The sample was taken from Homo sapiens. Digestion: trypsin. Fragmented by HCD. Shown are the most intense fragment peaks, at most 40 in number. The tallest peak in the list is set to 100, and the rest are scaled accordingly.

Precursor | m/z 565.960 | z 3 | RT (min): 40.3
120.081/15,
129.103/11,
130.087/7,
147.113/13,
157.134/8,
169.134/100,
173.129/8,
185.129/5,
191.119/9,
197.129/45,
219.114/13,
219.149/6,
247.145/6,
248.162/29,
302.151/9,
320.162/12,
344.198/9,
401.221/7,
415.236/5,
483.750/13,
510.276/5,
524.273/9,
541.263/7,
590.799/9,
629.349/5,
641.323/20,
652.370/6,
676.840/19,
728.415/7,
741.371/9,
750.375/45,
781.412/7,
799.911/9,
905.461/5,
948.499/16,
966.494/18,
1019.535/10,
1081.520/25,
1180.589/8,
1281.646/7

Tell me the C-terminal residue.
Residue: lysine (K).

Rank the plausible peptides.
PVFATVDGQEKFETK (confident, 99%)

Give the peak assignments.
169.134 (a2), 197.129 (b2), 750.375 (y13^2+), 248.162 (y2), 1081.520 (y9), 641.323 (y11^2+), 676.840 (y12^2+), 966.494 (y8), 120.081 (imm. F), 483.750 (y8^2+), 147.113 (y1), 219.114 (int. FA), 320.162 (int. FAT), 129.103 (y1-18), 344.198 (b3), 590.799 (y10^2+), 799.911 (y14^2+), 302.151 (int. FAT-18), 524.273 (y4), 191.119 (int. FA-28), 741.371 (y13-18^2+), 1180.589 (y10), 541.263 (y9^2+), 1281.646 (y11), 130.087 (y1-17), 781.412 (y6), 652.370 (y5), 219.149 (int. VF-28), 247.145 (int. VF), 415.236 (b4)

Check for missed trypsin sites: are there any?
Uncut after K11; total 1.